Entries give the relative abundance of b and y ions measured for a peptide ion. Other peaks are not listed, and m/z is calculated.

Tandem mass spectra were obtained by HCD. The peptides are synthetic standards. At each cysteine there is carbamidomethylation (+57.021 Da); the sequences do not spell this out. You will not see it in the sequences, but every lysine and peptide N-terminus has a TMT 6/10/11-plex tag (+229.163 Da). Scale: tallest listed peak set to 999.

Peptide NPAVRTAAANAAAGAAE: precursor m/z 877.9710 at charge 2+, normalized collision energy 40
148.060:270 = y1
219.098:390 = y2
290.135:20 = y3
344.213:719 = b1
347.156:20 = y4
418.193:20 = y5
441.266:40 = b2
505.801:50 = b8++
512.303:140 = b3
541.319:100 = b9++
598.341:859 = b10++
611.371:200 = b4
633.859:869 = b11++
669.378:999 = b12++
704.897:559 = b13++
733.407:909 = b14++
767.473:40 = b5
768.926:220 = b15++
804.444:40 = b16++
939.557:20 = b7
1010.594:30 = b8
1081.632:40 = b9
1195.674:60 = b10
1266.712:40 = b11
1337.749:30 = b12
1408.786:10 = b13
1411.729:120 = y16
1465.807:20 = b14

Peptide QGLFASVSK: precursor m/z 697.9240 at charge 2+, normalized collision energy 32
358.229:899 = b1
376.276:390 = y1
415.250:509 = b2
463.308:759 = y2
528.334:939 = b3
562.376:290 = y3
649.408:709 = y4
675.403:619 = b4
720.445:789 = y5
746.440:549 = b5
833.472:440 = b6
867.514:839 = y6
932.540:260 = b7
980.598:190 = y7
1019.572:200 = b8
1037.619:999 = y8

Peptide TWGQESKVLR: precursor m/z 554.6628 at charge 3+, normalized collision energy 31
175.119:714 = y1
331.218:143 = b1
416.284:571 = y5++
573.346:143 = y8++
638.359:571 = b7++
666.385:285 = y9++
687.893:571 = b8++
744.435:999 = b9++
831.420:285 = b5

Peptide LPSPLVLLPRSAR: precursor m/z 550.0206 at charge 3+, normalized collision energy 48
175.119:430 = y1
246.156:50 = y2
293.675:90 = y5++
333.188:140 = y3
343.254:789 = b1
350.217:60 = y6++
406.759:50 = y7++
440.307:60 = b2
456.293:60 = y8++
512.835:40 = y9++
527.339:999 = b3
561.361:350 = y10++
586.342:170 = y5
604.877:130 = y11++
653.404:180 = y12++
699.426:60 = y6
737.476:400 = b5
812.510:90 = y7
836.544:110 = b6
911.578:60 = y8
949.628:10 = b7
1024.663:20 = y9
1121.715:30 = y10
1208.747:10 = y11

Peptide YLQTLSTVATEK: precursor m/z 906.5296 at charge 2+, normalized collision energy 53
376.276:150 = y1
393.234:999 = b1
505.318:80 = y2
506.318:390 = b2
634.376:320 = b3
677.403:20 = y4
735.424:100 = b4
848.508:20 = b5
935.540:10 = b6

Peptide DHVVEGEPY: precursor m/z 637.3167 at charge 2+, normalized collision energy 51
182.081:50 = y1
279.134:290 = y2
345.197:829 = b1
482.256:999 = b2
581.324:210 = b3
680.393:40 = b4
809.435:20 = b5

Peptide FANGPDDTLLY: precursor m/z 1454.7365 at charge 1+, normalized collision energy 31
377.239:250 = b1
448.276:260 = b2
562.319:390 = b3
619.340:240 = b4
716.393:30 = b5
831.420:490 = b6
836.404:10 = y7
893.425:20 = y8
946.447:999 = b7
1007.468:10 = y9
1047.495:460 = b8
1160.578:549 = b9
1273.663:410 = b10

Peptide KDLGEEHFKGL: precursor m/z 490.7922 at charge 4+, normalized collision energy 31
132.102:20 = y1
189.123:20 = y2
347.228:30 = y4++
351.731:190 = b2++
408.273:20 = b3++
415.758:140 = y5++
423.240:599 = b7+++
472.263:140 = b8+++
480.279:190 = y6++
501.305:559 = b5++
546.381:460 = y3
565.827:999 = b6++
573.311:20 = y8++
591.349:20 = b9+++
610.356:10 = b10+++
629.853:80 = y9++
634.356:310 = b7++
693.450:320 = y4
830.509:10 = y5
1130.646:10 = b6

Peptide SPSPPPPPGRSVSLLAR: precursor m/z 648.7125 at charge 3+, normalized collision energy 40
175.119:470 = y1
246.156:30 = y2
317.202:519 = b1
359.240:20 = y3
414.255:20 = b2
501.287:999 = b3
528.320:40 = y10++
559.356:30 = y5
576.846:90 = y11++
598.340:30 = b4
600.340:40 = b10++
625.372:190 = y12++
658.425:30 = y6
673.899:230 = y13++
722.425:350 = y14++
736.907:60 = b13++
745.457:80 = y7
765.941:60 = y15++
793.449:60 = b14++
814.468:280 = y16++
849.991:30 = b15++
885.509:50 = b16++
1055.632:20 = y10
1152.685:30 = y11
1249.738:40 = y12
1346.790:30 = y13